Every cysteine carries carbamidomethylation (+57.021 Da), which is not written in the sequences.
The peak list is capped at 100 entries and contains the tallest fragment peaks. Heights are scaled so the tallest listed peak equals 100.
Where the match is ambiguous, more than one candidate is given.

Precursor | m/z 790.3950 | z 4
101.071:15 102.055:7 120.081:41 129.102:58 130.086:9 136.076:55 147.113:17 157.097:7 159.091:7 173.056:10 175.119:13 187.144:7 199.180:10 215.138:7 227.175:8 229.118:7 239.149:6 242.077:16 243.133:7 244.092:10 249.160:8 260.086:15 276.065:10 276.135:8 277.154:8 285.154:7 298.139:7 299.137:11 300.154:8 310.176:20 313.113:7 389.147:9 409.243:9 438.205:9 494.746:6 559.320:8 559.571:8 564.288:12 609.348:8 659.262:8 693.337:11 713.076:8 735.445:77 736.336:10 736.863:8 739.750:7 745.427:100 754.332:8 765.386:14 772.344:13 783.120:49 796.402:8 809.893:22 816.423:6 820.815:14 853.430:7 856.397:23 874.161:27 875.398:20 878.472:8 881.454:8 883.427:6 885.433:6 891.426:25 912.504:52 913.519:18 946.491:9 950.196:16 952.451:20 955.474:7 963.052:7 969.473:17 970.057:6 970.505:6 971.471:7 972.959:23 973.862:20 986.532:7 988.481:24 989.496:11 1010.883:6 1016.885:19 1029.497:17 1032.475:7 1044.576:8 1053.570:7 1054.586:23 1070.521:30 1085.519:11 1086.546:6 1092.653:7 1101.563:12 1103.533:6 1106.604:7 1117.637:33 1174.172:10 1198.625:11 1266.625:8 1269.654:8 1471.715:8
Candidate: GAFQKNNDLILYYFSDAKTLYENFQR
Conf.: 0.99
Molecular formula: C146H212N36O43
Calculated mass: 3157.5509 Da
Bond coverage: 16 of 25
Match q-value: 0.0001
Species: Mus musculus
Measured neutral mass: 3157.551 Da
Fragment annotation:
136.076 → immonium Y
120.081 → immonium F
1070.521 → y8+
891.426 → y14++
988.481 → b9+
856.397 → y6+
972.959 → y15++
809.893 → y13++
952.451 → y7-NH3+
875.398 → b8+
1029.497 → y16++
969.473 → y7+
101.071 → a2+
175.119 → y1+
1101.563 → b10+
564.288 → y4+
693.337 → y5+
1198.625 → y9+
438.205 → b8++
276.135 → b3+
1269.654 → y10+
1471.715 → y12+
971.471 → b9-NH3+
102.055 → immonium E
494.746 → b9++
1086.546 → b19-H2O++

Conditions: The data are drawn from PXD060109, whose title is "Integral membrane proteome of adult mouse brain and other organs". The sample material stems from Mus musculus. Recorded for this sample: genotype: wild type; material: intestine; extract: integral membrane fraction (carbonate-extracted); time: adult. Cleaved with trypsin.